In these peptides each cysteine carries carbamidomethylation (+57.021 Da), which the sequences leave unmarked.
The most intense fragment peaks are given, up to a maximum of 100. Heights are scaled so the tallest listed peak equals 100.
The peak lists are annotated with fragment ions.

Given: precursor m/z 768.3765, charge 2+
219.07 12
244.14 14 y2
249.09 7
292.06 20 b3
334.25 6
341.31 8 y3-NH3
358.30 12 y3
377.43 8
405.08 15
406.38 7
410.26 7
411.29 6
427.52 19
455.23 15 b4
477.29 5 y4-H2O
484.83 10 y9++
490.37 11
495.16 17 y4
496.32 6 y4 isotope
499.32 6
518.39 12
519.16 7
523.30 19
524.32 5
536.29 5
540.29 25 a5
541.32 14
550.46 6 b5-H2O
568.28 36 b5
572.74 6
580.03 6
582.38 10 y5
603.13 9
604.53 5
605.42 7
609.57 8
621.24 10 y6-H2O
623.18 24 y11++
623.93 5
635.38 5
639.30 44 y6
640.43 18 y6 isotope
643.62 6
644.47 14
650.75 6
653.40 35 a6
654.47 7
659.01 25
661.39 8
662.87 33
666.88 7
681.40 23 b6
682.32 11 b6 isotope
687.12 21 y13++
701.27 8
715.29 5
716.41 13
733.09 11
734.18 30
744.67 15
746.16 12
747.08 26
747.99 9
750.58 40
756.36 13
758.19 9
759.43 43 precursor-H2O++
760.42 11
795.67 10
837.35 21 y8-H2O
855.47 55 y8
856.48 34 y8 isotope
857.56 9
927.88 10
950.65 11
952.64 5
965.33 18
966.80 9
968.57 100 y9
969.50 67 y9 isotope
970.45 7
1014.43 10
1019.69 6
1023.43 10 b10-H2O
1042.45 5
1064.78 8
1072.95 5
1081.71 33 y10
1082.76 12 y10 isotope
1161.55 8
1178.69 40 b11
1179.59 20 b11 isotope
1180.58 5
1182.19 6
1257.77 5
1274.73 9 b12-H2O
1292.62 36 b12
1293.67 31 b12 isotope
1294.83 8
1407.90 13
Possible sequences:
#1 YGAYILSEGSHNPK, probability 99%
Mods: none; Elemental formula: C69H102N18O22; Precursor mass error: -2.1 ppm; Stretches of unproven order: G2-A3, S7-E8, P13-K14

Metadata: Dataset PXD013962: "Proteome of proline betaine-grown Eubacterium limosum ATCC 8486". Material from Eubacterium limosum was analysed. The sample: strain: ATCC 8486; material: cells; medium: defined medium with 50 mM proline betaine; treatment: growth substrate proline betaine. Proteolytic enzyme: trypsin. Instrument of acquisition: Orbitrap Fusion. Fragment m/z values are accurate only to about 0.5.